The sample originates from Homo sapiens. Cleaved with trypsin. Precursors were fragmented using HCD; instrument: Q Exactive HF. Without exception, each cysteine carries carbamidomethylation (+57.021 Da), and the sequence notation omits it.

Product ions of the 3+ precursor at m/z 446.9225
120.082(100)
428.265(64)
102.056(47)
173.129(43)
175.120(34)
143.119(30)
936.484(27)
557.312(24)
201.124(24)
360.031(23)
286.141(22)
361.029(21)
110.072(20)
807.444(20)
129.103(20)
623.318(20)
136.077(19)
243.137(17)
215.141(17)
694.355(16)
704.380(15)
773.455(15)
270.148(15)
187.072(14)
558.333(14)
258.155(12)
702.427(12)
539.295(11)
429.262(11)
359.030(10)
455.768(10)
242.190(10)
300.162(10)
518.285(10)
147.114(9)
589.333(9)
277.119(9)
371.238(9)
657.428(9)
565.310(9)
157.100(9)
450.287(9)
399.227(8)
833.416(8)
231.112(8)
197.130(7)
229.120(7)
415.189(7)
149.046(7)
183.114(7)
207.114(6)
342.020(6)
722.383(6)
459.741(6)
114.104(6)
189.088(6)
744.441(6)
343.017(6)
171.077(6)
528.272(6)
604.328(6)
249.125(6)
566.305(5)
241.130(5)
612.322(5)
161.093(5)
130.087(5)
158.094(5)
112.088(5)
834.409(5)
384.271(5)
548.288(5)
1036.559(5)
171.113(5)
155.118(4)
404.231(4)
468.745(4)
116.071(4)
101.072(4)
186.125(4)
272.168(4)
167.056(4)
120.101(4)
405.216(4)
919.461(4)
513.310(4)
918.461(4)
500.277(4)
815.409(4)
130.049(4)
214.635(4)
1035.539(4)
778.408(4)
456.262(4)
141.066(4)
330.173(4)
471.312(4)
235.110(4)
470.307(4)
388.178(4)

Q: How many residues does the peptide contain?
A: Peptide length = 12 residues.

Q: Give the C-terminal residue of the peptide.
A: It is arginine (R).

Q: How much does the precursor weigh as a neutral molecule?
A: 1337.746 Da, which is the difference m/z − 1.00728 multiplied by 3.

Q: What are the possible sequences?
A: IEVSHALALTER, near certain, 99%

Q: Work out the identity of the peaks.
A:
102.056: immonium E
110.072: immonium H
112.088: immonium R-NH3
158.094: y1-NH3
175.120: y1
215.141: a2
243.137: b2
388.178: y3-NH3
405.216: y3
455.768: y8²⁺
500.277: y4-H2O
518.285: y4
548.288: b5-H2O
566.305: b5
589.333: y5
604.328: y11-H2O²⁺
702.427: y6
773.455: y7
Looks chimeric with: ISTVELEDFKR [z=3] - b2 201.124, y3 450.287, y5 694.355, y6 807.444, y7 936.484